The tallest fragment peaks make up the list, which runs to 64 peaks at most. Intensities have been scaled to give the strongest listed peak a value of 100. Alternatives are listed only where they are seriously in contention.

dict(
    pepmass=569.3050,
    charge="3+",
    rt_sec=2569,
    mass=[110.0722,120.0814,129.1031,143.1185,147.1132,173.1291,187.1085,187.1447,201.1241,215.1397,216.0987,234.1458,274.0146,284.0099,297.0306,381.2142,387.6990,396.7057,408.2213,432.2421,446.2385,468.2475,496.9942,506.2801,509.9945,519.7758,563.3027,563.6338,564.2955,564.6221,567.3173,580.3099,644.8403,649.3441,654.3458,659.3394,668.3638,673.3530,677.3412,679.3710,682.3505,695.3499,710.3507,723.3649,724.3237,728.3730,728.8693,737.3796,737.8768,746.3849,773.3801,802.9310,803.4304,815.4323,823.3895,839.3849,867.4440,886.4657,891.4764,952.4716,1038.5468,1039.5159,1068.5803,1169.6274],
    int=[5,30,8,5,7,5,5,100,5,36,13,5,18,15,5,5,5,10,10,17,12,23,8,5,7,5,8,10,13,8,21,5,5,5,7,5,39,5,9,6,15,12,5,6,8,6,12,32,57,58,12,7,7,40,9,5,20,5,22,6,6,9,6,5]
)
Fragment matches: 147.1132 (y(1)), 234.1458 (y(2)), 381.2142 (y(3)), 468.2475 (y(4)), 567.3173 (y(5)), 668.3638 (y(6)), 815.4323 (y(7)), 408.2213 (y(7)++), 506.2801 (y(9)++), 1068.5803 (y(10)), 1169.6274 (y(11)), 682.3505 (y(13)++), 746.3849 (y(14)++), 802.9310 (y(15)++), 215.1397 (b(2)), 695.3499 (b(7)), 396.7057 (b(8)++), 891.4764 (b(9)), 446.2385 (b(9)++), 1038.5468 (b(10)), 519.7758 (b(10)++), 129.1031 (y(1)-H2O), 644.8403 (y(12)-H2O++), 673.3530 (y(13)-H2O++), 737.3796 (y(14)-H2O++), 737.8768 (y(14)-NH3++), 677.3412 (b(7)-H2O), 387.6990 (b(8)-H2O++), 654.3458 (b(13)-H2O++), 728.3730 (b(14)-NH3++), 187.1447 (a(2)), 563.3027 (prec-H2O+++), 563.6338 (prec-NH3+++), 173.1291 (internal TV-CO), 187.1085 (internal VS), 201.1241 (internal TV), 110.0722 (imm. H), 120.0814 (imm. F), 803.4304 (y(15)++ 13C)
Best hit: TLQGHTGPVFTVSFSK
Reliability: almost certain
Mods: none | Chemical formula: C78H120N20O23 | Monoisotopic mass: 1704.8835 Da | Mass error: +5.7 ppm | Explained intensity: 74% | Protein match: POC1 centriolar protein homolog B (POC1B, Q8TC44) | Organism: Homo sapiens | Order not shown by the fragments: G4-H5

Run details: Derived from Homo sapiens. The technique used to fragment the peptides was HCD.